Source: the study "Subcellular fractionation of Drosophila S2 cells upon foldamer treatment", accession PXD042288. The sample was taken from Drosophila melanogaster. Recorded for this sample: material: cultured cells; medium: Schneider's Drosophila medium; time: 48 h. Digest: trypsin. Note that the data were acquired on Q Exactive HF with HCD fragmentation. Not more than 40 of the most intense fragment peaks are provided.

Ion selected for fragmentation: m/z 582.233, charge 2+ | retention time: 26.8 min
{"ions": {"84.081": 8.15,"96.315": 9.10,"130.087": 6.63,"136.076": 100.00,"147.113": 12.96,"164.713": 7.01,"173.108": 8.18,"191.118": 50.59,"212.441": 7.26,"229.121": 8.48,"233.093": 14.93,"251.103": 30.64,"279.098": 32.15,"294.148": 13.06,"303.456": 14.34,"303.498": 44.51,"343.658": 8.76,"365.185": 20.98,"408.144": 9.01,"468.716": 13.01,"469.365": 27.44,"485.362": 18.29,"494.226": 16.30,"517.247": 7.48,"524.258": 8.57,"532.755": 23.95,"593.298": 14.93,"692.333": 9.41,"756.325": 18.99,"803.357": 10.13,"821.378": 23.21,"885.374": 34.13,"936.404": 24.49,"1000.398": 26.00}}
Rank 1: YDEM(diox)VEAM(ox)K
Assignment confidence: good
Lower-ranked matches: none found
Calculated mass: 1162.4522 Da; Matched intensity: 60%; Bonds covered: 8 of 8; Precursor neutral mass: 1162.451 Da
Assigned peaks:
147.113: y1 +K
294.148: y2 +M(ox)
365.185: y3 +A
494.226: y4 +E
593.298: y5 +V
756.325: y6 +M(diox)
885.374: y7 +E
1000.398: y8 +D
279.098: b2 +YD
408.144: b3 +E
130.087: y1-NH3
692.333: y6-CH4SO
821.378: y7-CH4SO
936.404: y8-CH4SO
251.103: a2
229.121: VE internal
84.081: imm(K-NH3)
136.076: imm(Y)